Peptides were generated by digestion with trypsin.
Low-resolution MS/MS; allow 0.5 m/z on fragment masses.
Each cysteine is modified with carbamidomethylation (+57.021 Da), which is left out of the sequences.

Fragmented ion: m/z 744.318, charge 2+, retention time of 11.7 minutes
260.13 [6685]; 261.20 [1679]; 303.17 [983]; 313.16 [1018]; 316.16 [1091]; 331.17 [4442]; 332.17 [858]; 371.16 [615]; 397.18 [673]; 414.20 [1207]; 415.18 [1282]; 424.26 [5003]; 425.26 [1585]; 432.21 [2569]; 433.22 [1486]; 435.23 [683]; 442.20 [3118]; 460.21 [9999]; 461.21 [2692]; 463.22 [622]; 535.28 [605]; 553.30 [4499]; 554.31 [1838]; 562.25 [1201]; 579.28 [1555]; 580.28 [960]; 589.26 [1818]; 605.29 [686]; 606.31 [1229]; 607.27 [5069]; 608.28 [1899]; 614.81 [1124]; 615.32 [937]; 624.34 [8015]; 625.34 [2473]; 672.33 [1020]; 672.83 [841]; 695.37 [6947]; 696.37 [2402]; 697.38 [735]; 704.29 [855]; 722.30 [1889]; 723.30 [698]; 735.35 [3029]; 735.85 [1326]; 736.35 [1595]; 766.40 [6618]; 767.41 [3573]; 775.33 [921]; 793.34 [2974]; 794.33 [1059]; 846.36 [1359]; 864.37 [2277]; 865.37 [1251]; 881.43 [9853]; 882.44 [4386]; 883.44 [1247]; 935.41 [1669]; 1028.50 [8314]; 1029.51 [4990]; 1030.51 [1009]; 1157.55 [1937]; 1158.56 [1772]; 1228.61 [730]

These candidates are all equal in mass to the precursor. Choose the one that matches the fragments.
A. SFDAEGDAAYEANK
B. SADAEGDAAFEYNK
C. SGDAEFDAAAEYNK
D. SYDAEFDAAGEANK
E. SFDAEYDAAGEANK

Option C. Series b and y, matched ions: 11 for A, 5 for B, 21 for C, 7 for D and 6 for E.

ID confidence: near certain, 99%
What each peak is: 261.20: y2 +NK, 424.26: y3 +Y, 553.30: y4 +E, 624.34: y5 +A, 695.37: y6 +A, 766.40: y7 +A, 881.43: y8 +D, 1028.50: y9 +F, 1157.55: y10 +E, 1228.61: y11 +A, 614.81: y11++, 672.33: y12++ +D, 260.13: b3 +SGD, 331.17: b4 +A, 460.21: b5 +E, 607.27: b6 +F, 722.30: b7 +D, 793.34: b8 +A, 864.37: b9 +A, 935.41: b10 +A, 535.28: y4-H2O, 606.31: y5-H2O, 313.16: b4-H2O, 442.20: b5-H2O, 589.26: b6-H2O, 704.29: b7-H2O, 775.33: b8-H2O, 846.36: b9-H2O, 303.17: a4, 432.21: a5, 579.28: a6 or y10++, 735.35: parent-H2O++, 425.26: y3 iso1, 461.21: b5 iso1, 554.31: y4 iso1, 608.28: b6 iso1, 625.34: y5 iso1, 696.37: y6 iso1, 723.30: b7 iso1, 767.41: y7 iso1, 794.33: b8 iso1, 865.37: b9 iso1, 882.44: y8 iso1, 1029.51: y9 iso1, 1158.56: y10 iso1